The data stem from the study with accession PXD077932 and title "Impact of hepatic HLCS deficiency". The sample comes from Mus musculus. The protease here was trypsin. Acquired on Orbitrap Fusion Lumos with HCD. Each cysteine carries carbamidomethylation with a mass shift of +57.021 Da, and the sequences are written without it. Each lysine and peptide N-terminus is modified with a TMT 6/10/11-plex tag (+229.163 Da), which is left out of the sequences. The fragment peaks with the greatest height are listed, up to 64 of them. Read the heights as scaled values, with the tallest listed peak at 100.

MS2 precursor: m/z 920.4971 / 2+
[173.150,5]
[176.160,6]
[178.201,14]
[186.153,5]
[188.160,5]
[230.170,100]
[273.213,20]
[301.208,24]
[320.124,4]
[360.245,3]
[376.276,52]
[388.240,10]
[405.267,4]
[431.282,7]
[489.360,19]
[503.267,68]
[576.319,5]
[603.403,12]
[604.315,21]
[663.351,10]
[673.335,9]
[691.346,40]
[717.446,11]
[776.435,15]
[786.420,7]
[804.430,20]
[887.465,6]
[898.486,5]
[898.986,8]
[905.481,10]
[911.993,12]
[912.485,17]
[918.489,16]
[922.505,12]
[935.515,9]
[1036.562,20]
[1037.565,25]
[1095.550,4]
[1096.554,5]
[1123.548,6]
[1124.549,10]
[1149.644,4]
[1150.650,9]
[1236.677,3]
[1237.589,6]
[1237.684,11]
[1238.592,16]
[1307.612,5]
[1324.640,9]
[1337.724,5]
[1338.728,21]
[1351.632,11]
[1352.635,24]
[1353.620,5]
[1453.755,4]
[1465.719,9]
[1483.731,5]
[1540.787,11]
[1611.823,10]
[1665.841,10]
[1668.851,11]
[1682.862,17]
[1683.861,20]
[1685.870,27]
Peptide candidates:
  ASDTSITW[Dioxidation]NNLK, fairly confident
Chemical formula: C74[13C]8H132N18[15N]2O27
Bonds covered: 11 of 11
Measured neutral mass: 1838.980 Da
Stretches of unproven order: none
Interpreted peaks:
| m/z | ion |
|---|---|
| 230.170 | whole tag |
| 273.213 | a1+ |
| 301.208 | b1+ |
| 320.124 | int. TW[Dioxidation] |
| 360.245 | a2+ |
| 376.276 | y1+ |
| 388.240 | b2+ |
| 489.360 | y2+ |
| 503.267 | b3+ |
| 576.319 | a4+ |
| 603.403 | y3+ |
| 604.315 | b4+ |
| 663.351 | a5+ |
| 673.335 | b5-H2O+ |
| 691.346 | b5+ |
| 717.446 | y4+ |
| 776.435 | a6+ |
| 786.420 | b6-H2O+ |
| 804.430 | b6+ |
| 887.465 | b7-H2O+ |
| 905.481 | b7+ |
| 918.489 | y5-NH3+ |
| 935.515 | y5+ |
| 1036.562 | y6+ |
| 1037.565 | y6+ isotope |
| 1095.550 | a8+ |
| 1096.554 | a8+ isotope |
| 1123.548 | b8+ |
| 1149.644 | y7+ |
| 1236.677 | y8+ |
| 1237.589 | b9+ |
| 1337.724 | y9+ |
| 1351.632 | b10+ |